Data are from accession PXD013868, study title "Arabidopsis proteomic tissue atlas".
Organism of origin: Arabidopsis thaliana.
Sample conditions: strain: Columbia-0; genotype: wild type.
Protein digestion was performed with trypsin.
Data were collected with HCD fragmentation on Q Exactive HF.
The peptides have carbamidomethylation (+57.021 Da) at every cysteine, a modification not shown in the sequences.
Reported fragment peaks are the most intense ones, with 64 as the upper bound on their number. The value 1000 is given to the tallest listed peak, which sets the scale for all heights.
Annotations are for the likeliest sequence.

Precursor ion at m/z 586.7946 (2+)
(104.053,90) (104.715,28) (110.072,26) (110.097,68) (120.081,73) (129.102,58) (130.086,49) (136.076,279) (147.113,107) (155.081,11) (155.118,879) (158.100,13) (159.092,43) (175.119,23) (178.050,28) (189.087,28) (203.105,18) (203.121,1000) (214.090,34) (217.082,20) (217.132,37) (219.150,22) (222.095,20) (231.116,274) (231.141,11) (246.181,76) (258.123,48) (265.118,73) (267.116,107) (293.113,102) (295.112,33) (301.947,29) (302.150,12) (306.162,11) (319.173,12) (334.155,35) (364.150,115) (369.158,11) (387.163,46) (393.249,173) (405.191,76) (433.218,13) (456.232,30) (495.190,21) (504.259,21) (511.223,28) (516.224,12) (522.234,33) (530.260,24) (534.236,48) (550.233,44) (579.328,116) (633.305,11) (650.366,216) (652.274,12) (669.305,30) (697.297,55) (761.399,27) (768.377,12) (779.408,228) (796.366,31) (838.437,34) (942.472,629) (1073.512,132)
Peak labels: immonium M = 104.053 | immonium F = 120.081 | y1-H2O = 129.102 | y1-NH3 = 130.086 | immonium Y = 136.076 | y1 = 147.113 | immonium W = 159.092 | a2 = 203.121 | b2 = 231.116 | y2 = 246.181 | internal AW = 258.123 | internal YE-CO = 265.118 | internal MY-CO = 267.116 | internal YE = 293.113 | internal MY = 295.112 | internal WF-CO = 306.162 | internal WF = 334.155 | internal YEA = 364.150 | internal EAW-H2O = 369.158 | internal EAW = 387.163 | y3 = 393.249 | internal AWF = 405.191 | internal MYEA = 495.190 | internal AWFV = 504.259 | internal EAWF = 534.236 | internal YEAW = 550.233 | y4 = 579.328 | y5 = 650.366 | y6-H2O = 761.399 | y6 = 779.408 | y7 = 942.472 | y8 = 1073.512
Candidate: VMYEAWFVK, probability 99%
Calculated monoisotopic mass: 1171.5736 Da
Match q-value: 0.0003
Neutral mass: 1171.575 Da